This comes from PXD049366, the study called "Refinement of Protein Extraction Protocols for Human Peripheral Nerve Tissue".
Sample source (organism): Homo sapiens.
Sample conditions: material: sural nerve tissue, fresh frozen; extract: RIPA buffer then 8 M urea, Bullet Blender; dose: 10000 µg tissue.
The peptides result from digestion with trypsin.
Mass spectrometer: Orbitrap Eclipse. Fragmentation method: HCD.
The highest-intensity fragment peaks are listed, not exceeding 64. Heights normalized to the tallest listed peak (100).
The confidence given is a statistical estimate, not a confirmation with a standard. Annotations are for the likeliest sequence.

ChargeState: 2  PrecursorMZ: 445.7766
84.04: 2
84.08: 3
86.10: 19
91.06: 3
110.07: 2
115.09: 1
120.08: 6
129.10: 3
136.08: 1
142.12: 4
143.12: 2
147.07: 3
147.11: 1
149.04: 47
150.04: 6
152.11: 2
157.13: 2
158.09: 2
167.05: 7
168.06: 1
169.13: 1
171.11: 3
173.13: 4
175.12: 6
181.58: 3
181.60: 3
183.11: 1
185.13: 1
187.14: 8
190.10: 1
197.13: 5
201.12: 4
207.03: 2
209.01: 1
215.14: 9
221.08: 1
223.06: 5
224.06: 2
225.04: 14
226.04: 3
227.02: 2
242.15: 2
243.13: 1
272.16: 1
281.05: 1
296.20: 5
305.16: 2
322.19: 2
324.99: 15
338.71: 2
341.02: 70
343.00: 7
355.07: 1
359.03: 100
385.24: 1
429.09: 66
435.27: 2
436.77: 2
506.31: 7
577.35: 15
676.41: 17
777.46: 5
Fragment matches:
y_1+ +R 175.12
y_2+ +F 322.19
y_3+ +I 435.27
y_4+ +A 506.31
y_5+ +A 577.35
y_6+ +V 676.41
y_6++ 338.71
y_7+ +T 777.46
b_2+ +LT 215.14
b_4+ +VA 385.24
y_1-NH3+ 158.09
y_2-NH3+ 305.16
b_2-H2O+ 197.13
b_3-H2O+ 296.20
a_2+ 187.14
p-H2O++ 436.77
internal-VAA 242.15
internal-TVA 272.16
Imm-L/I 86.10
Imm-F 120.08
Peptide call: LTVAAIFR, probability 99%
Modifications: none
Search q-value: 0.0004
Precursor neutral mass: 889.539 Da
Cleavage: one end was not made by the enzyme
Stretches of unproven order: none